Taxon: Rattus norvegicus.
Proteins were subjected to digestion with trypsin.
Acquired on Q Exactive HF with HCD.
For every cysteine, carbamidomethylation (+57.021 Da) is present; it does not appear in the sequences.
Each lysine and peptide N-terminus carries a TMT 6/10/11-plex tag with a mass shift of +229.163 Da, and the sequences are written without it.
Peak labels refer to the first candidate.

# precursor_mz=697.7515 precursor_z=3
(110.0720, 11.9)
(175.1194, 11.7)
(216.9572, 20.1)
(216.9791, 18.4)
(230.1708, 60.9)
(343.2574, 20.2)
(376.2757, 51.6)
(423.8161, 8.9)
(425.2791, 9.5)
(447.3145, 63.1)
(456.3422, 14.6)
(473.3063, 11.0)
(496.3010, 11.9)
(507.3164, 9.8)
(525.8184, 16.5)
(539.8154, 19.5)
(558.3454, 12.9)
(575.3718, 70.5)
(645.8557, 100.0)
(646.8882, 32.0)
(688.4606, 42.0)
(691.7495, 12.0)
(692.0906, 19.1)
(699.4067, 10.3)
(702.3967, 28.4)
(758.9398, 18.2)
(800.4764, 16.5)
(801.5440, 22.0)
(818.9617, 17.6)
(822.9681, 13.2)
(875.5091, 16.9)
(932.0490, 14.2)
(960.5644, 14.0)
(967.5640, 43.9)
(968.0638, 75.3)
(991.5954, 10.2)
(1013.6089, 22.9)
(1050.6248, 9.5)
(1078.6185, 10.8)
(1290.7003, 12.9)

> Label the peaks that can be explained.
{"y1": 376.2757, "y2": 447.3145, "y3": 575.3718, "y4": 688.4606, "y5": 801.5440, "y7": 1013.6089, "y7 2+": 507.3164, "b2": 473.3063, "b7": 991.5954, "b7 2+": 496.3010, "b8": 1078.6185, "b8 2+": 539.8154, "b10": 1290.7003, "b10 2+": 645.8557, "b11 2+": 702.3967, "b12 2+": 758.9398, "b13 2+": 822.9681, "y3-NH3": 558.3454, "a8": 1050.6248, "precursor-H2O 3+": 691.7495, "intact tag": 230.1708}

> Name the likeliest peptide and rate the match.
SRPPPINSPDILQAK
Confidence: 99%
Competing matches: none

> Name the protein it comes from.
Poly [ADP-ribose] polymerase (Parp3, A0A8I5ZLL0), residues 261 to 275.

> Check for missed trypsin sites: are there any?
No.

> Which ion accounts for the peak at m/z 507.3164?
mz=507.3164; ion=y7 2+; description=the last 7 residues (PDILQAK), charge 2+